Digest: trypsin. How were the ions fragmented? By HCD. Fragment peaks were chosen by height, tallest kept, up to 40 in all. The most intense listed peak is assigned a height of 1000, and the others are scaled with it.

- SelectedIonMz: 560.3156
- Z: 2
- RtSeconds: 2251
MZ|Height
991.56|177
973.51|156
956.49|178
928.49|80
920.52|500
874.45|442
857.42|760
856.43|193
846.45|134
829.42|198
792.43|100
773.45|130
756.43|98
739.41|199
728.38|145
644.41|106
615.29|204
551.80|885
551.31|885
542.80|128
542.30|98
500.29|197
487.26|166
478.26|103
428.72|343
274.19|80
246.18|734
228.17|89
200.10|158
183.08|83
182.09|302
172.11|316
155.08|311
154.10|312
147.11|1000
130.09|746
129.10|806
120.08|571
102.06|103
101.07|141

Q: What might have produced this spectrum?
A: QAFERLEVK
Probability: 0.99

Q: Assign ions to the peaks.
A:
* 147.11 = y1
* 246.18 = y2
* 644.41 = y5
* 773.45 = y6
* 920.52 = y7
* 991.56 = y8
* 200.10 = b2
* 874.45 = b7
* 973.51 = b8
* 487.26 = b8++
* 129.10 = y1-H2O
* 130.09 = y1-NH3
* 756.43 = y6-NH3
* 182.09 = b2-H2O
* 183.08 = b2-NH3
* 615.29 = b5-NH3
* 728.38 = b6-NH3
* 856.43 = b7-H2O
* 857.42 = b7-NH3
* 428.72 = b7-H2O++
* 956.49 = b8-NH3
* 478.26 = b8-H2O++
* 101.07 = a1
* 172.11 = a2
* 846.45 = a7
* 551.31 = precursor-H2O++
* 551.80 = precursor-NH3++
* 102.06 = imm. E
* 120.08 = imm. F

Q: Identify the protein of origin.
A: Threonine--tRNA ligase 1, cytoplasmic (TARS1, P26639), residues 214 to 222.

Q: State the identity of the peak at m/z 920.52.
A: Assignment for m/z 920.52: y7, i.e. the last 7 residues (FERLEVK), charge 1+.

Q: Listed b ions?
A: b2, b7 and b8.

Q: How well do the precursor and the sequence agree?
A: Error in ppm: +7.4 (calculated m/z 560.3115).